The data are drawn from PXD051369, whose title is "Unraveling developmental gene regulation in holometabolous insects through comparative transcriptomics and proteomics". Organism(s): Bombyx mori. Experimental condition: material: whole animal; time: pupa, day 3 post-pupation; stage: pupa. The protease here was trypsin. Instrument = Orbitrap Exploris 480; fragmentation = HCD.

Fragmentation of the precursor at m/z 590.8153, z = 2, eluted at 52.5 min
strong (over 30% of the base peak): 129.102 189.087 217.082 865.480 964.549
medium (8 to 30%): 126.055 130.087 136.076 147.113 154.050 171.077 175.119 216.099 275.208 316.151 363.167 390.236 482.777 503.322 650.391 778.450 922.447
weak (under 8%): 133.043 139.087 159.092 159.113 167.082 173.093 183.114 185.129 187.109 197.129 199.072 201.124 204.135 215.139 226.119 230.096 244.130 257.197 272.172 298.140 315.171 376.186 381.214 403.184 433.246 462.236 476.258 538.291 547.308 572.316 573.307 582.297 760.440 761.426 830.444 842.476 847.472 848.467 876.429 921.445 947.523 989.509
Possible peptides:
#1 SEVSQFLDKK 0.99
Theoretical neutral mass: 1179.6136 Da
Precursor mass error: +2.1 ppm
Cleavages seen: 8 of 9
Protein match: Tetraspanin (A0A8R1WEL1)
Protein positions: 111-120
Labelled peaks: b2+ = 217.082; y7+ = 865.480; a2+ = 189.087; y8+ = 964.549; y1-H2O+ = 129.102; y2+ = 275.208; y1+ = 147.113; y5+ = 650.391; internal-SQ = 216.099; y3+ = 390.236; b3+ = 316.151; y6+ = 778.450; internal-SQF = 363.167; y8++ = 482.777; y4+ = 503.322; y1-NH3+ = 130.087; internal-DK = 244.130; internal-VS = 187.109; y6-NH3+ = 761.426; y7++ = 433.246; y2-H2O+ = 257.197; y6-H2O+ = 760.440; internal-FLD = 376.186; precursor-NH3++ = 582.297; y7-H2O+ = 847.472; b2-H2O+ = 199.072; internal-VS-CO = 159.113; internal-VSQF = 462.236; y6-NH3++ = 381.214; y9-H2O++ = 538.291; y8-NH3+ = 947.523; b4+ = 403.184; b3-H2O+ = 298.140